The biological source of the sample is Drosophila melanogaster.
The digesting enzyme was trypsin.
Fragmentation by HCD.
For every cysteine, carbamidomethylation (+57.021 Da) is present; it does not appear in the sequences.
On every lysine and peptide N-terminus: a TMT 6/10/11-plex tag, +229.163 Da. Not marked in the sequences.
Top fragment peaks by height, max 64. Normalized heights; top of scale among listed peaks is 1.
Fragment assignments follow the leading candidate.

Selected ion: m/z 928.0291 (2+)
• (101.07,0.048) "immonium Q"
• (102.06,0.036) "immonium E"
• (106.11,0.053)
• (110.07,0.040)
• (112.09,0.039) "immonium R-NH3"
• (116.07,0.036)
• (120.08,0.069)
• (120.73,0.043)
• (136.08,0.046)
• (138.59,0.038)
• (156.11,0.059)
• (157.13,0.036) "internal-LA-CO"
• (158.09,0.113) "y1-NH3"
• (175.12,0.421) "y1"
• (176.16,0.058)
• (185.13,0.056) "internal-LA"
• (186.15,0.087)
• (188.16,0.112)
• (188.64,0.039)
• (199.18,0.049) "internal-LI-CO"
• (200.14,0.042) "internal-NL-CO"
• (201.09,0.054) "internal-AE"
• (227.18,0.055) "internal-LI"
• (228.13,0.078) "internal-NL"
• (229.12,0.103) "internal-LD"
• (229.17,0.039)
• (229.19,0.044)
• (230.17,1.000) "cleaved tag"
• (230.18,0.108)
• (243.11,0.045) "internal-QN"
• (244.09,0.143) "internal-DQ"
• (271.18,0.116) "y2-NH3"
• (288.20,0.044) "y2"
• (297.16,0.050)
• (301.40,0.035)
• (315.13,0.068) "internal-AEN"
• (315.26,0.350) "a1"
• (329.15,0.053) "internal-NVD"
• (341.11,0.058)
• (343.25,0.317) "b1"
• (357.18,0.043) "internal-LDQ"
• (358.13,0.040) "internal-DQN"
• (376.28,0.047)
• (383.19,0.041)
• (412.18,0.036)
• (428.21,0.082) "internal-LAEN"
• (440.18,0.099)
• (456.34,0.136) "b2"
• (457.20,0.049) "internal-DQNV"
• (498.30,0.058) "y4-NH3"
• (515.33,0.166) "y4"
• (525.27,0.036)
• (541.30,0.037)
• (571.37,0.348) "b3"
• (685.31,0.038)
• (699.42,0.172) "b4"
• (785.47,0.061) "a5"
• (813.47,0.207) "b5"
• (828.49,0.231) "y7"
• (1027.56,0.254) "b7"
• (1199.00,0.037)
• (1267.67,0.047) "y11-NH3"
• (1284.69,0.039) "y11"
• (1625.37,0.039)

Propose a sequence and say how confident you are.
LLDQNVDLAENLIR (confident, 99%)

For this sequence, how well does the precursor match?
Error +1.2 ppm vs. calculated m/z 928.0280.

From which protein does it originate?
E3 SUMO-protein ligase NSE2 (cerv, Q9VXT3), residues 40 to 53.